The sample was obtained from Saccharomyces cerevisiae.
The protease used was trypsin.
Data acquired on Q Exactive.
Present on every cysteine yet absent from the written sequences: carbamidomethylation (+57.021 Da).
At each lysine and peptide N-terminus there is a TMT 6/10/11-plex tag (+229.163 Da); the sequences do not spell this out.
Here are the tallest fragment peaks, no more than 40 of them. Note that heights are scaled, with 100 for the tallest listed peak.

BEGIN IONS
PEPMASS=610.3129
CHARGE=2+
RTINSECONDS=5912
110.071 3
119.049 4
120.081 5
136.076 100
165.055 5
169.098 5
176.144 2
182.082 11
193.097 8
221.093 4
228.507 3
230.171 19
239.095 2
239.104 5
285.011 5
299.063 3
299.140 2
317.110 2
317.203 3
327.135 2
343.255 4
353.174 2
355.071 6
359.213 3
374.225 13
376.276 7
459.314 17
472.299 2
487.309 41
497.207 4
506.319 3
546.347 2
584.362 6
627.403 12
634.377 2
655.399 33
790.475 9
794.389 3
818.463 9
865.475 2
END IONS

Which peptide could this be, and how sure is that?
SGIPAYYGY (confidence 0.99)

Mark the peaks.
136.076,imm(Y)
169.098,PA internal
182.082,y1
221.093,y2-18
230.171,whole tag
239.104,y2
299.140,YY-28 internal
317.203,b1
327.135,YY internal
374.225,b2
459.314,a3
487.309,b3
584.362,b4
627.403,a5
655.399,b5
818.463,b6

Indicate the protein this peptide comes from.
Probable circularly permuted 1,3-beta-glucanase YJL171C (TOH1, P46992), residues 191 to 199.

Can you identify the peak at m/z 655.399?
m/z 655.399: b5, the first 5 residues (SGIPA), charge 1+.

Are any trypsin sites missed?
No missed sites.